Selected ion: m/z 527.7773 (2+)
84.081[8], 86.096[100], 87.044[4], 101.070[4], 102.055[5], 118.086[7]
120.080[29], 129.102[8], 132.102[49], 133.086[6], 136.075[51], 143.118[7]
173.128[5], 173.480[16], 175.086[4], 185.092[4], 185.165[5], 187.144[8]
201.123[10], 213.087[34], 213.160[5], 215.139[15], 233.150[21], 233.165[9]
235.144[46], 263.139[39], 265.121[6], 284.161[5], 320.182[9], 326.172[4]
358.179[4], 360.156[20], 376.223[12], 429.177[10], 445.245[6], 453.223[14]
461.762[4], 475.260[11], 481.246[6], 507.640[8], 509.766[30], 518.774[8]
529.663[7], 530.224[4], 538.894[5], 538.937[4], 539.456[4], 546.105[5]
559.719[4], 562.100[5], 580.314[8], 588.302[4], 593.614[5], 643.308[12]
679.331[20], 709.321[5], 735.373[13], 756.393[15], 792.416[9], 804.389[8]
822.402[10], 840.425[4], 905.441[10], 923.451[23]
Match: YVLPDFSTI [0.99]
Elemental formula: C51H75N9O15; Monoisotopic mass: 1053.5383 Da; Matched intensity: 66%; Bonds covered: 6 of 8; Species: Homo sapiens
Annotated peaks:
84.081[8] (none), 86.096[100] (immonium L/I), 87.044[4] (none), 101.070[4] (none), 102.055[5] (none), 118.086[7] (none)
120.080[29] (immonium F), 129.102[8] (none), 132.102[49] (y1), 133.086[6] (none), 136.075[51] (immonium Y), 143.118[7] (none)
173.128[5] (none), 173.480[16] (none), 175.086[4] (none), 185.092[4] (internal PD-CO), 185.165[5] (internal VL-CO), 187.144[8] (none)
201.123[10] (none), 213.087[34] (internal PD), 213.160[5] (internal VL), 215.139[15] (y2-H2O), 233.150[21] (y2), 233.165[9] (none)
235.144[46] (a2), 263.139[39] (b2), 265.121[6] (none), 284.161[5] (none), 320.182[9] (y3), 326.172[4] (internal LPD)
358.179[4] (none), 360.156[20] (internal PDF), 376.223[12] (b3), 429.177[10] (none), 445.245[6] (none), 453.223[14] (none)
461.762[4] (none), 475.260[11] (none), 481.246[6] (none), 507.640[8] (none), 509.766[30] (none), 518.774[8] (precursor-H2O²⁺)
529.663[7] (none), 530.224[4] (none), 538.894[5] (none), 538.937[4] (none), 539.456[4] (none), 546.105[5] (none)
559.719[4] (none), 562.100[5] (none), 580.314[8] (none), 588.302[4] (b5), 593.614[5] (none), 643.308[12] (none)
679.331[20] (y6), 709.321[5] (none), 735.373[13] (b6), 756.393[15] (none), 792.416[9] (y7), 804.389[8] (b7-H2O)
822.402[10] (b7), 840.425[4] (none), 905.441[10] (b8-H2O), 923.451[23] (b8)

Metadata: This sample is of Homo sapiens origin. Conditions of this sample: run type: fraction series; strain: SK-N-MC expressing HLA-A*02:01; material: cells; health: Ewing sarcoma; treatment: interferon gamma; dose: 100 IU/mL; time: 24 h; extract: HLA class I peptides (bb7.2 immunoprecipitation); fraction: 1. Prep note: protease digestion skipped. Acquisition details: instrument Orbitrap Fusion, fragmentation HCD.